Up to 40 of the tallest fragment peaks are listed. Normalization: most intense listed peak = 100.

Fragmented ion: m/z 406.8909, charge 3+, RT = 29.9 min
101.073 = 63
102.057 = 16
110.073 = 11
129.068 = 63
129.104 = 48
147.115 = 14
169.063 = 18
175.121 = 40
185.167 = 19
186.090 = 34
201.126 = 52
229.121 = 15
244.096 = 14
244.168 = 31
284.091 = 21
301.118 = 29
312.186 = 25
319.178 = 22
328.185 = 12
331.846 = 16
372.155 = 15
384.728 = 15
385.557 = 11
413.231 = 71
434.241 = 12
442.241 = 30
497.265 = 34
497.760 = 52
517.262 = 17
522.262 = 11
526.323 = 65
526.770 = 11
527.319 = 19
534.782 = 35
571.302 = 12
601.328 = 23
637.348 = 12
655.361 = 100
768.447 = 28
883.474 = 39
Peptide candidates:
1. M(ox)QTLKPEIDK - 0.60
Neutral mass: 1217.651 Da
Fragment assignments:
- y1+, 147.115
- y5+, 601.328
- y1-H2O+, 129.104

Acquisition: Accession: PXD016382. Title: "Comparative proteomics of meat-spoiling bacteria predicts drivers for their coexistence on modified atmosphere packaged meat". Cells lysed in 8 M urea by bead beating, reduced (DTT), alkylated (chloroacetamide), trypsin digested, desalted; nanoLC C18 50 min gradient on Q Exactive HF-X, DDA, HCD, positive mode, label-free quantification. Recorded for this sample: material: bacterial cells; medium: meat simulation medium; time: exponential growth phase. Proteins were subjected to digestion with trypsin. Instrument: Q Exactive HF-X (fragmentation by HCD).